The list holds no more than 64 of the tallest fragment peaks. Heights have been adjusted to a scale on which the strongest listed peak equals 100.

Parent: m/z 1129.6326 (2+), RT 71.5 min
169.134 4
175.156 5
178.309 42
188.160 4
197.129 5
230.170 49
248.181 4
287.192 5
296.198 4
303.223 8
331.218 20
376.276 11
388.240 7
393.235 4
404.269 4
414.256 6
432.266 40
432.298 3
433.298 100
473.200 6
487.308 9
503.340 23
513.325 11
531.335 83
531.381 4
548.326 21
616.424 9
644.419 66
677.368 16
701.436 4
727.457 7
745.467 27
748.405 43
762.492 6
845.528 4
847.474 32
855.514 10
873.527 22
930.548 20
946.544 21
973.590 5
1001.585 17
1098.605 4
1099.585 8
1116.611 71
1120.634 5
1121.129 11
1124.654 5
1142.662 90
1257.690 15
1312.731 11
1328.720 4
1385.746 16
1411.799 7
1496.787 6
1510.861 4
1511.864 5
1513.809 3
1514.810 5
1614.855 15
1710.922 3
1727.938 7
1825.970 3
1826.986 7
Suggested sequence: [TMT6plex]-TTVITQGADPVVVAEDGK[TMT6plex]
Confidence in the match: almost certain
Modified residues: a TMT 6/10/11-plex tag on the N-terminus and a TMT 6/10/11-plex tag on K18; Formula: C93[13C]8H170N22[15N]2O33; Theoretical neutral mass: 2257.2571 Da; Share of listed intensity explained: 90%; Cleavages seen: 16 of 17; Observed mass: 2257.251 Da
Explained peaks:
ion	m/z
y1	376.276
y2	433.298
y3	548.326
y4	677.368
y5	748.405
y6	847.474
y7	946.544
y9	1142.662
y10	1257.690
y11	1328.720
y12	1385.746
y13	1513.809
y14	1614.855
y15	1727.938
b1	331.218
b2	432.266
b3	531.335
b4	644.419
b5	745.467
b6	873.527
b7	930.548
b8	1001.585
b9	1116.611
b11	1312.731
b12	1411.799
b13	1510.861
b16	1825.970
y9-H2O	1124.654
y13-NH3	1496.787
b2-H2O	414.256
b3-H2O	513.325
b5-H2O	727.457
b6-H2O	855.514
b9-H2O	1098.605
b9-NH3	1099.585
a1	303.223
a2	404.269
a3	503.340
a4	616.424
a6	845.528
a8	973.590
prec-H2O++	1120.634
prec-NH3++	1121.129
internal PV-CO	169.134
internal PV	197.129
internal PVV	296.198
tag ion	230.170
b13 13C	1511.864
y13 13C	1514.810
b16 13C	1826.986

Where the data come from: Species: Arabidopsis thaliana. Sample details: strain: Col-4; material: seedlings; genotype: wild type; medium: half-strength Murashige and Skoog, 1% sucrose, agar; fraction: 5. Enzyme used for proteolysis: trypsin. The fragmentation method was HCD, and the measurements were made on Orbitrap Fusion Lumos.